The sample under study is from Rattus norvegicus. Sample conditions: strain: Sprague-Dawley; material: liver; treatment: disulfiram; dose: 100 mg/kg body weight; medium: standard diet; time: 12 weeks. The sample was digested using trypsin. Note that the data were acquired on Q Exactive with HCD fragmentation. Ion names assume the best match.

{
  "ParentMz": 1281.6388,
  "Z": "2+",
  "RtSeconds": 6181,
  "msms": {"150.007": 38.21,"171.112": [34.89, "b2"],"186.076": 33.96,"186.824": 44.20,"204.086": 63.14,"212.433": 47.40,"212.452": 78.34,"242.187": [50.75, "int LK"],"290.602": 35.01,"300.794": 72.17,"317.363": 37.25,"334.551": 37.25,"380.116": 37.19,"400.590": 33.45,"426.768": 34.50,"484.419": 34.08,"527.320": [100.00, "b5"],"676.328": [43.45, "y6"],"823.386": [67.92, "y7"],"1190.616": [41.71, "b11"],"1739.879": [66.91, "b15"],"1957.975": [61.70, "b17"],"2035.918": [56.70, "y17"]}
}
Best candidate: AVLKDPNDHTVC(+57.02)YLLFANQSEK
Confidence in the match: very likely, 90%
PTMs: carbamidomethylation on C12
Elemental formula: C113H176N30O36S
Precursor mass error: +1.8 ppm
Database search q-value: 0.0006
Protein: NADH-cytochrome b5 reductase 3 (Cyb5r3, P20070)
Location: 193-214
Protein's organism: Rattus norvegicus
Measured neutral mass: 2561.263 Da
Order not shown by the fragments: A1-V2, L3-D5, P6-V11, C12-L15, N18-K22